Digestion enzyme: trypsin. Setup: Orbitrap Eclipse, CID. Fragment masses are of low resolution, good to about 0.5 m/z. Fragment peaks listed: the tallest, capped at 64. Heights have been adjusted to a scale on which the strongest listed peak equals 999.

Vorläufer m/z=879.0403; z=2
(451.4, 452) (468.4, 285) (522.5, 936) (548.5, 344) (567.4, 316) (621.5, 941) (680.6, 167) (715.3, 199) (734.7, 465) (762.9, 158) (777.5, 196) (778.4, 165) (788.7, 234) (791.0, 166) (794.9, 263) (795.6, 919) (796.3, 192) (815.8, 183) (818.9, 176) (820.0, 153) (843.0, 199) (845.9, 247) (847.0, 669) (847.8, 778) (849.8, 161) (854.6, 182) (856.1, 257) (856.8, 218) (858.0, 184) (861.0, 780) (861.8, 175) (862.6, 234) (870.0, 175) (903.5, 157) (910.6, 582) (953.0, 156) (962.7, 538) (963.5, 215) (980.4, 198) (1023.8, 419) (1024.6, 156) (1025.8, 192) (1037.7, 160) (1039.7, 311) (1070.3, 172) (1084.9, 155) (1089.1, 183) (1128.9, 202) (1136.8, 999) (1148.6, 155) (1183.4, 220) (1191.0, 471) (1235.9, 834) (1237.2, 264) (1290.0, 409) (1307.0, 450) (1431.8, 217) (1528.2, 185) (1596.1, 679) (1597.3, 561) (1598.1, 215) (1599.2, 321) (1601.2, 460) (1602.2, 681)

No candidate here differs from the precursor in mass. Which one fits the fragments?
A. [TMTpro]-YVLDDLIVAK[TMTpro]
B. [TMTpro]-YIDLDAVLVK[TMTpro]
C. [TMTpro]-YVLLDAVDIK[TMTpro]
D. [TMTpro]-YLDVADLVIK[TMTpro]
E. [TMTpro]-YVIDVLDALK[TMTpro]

[TMTpro]-YVLDDLIVAK[TMTpro], option A.

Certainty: near certain
Marked peaks:
* 451.4 = y(1)
* 468.4 = b(1)
* 522.5 = y(2)
* 567.4 = b(2)
* 621.5 = y(3)
* 680.6 = b(3)
* 734.7 = y(4)
* 777.5 = b(4)-H2O
* 795.6 = b(4)
* 847.8 = y(5)
* 870.0 = parent-H2O++
* 910.6 = b(5)
* 962.7 = y(6)
* 963.5 = y(6) M+1
* 1023.8 = b(6)
* 1024.6 = b(6) M+1
* 1136.8 = b(7)
* 1191.0 = y(8)
* 1235.9 = b(8)
* 1290.0 = y(9)
* 1307.0 = b(9)